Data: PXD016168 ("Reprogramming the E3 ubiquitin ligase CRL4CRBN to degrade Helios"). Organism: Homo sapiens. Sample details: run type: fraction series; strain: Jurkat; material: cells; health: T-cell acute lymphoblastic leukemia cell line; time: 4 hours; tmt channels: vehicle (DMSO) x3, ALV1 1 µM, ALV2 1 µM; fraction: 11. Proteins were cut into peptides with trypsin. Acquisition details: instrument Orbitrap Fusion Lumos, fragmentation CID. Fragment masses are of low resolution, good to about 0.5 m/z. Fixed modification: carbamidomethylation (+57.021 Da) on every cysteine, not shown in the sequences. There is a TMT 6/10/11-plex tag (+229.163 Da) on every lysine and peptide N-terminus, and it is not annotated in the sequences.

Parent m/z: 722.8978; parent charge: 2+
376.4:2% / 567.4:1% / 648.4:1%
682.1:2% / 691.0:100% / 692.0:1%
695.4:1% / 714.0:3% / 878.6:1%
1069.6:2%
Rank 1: SSYGAM(+15.99)QVK (0.90)
Monoisotopic mass: 1443.7797 Da; Error: +0.9 ppm; Matched intensity: 7%; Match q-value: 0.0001; Precursor neutral mass: 1443.781 Da
Interpreted peaks:
mz,ion
714.0,prec-H2O^2+
1069.6,b8
695.4,b5
567.4,b3
878.6,y6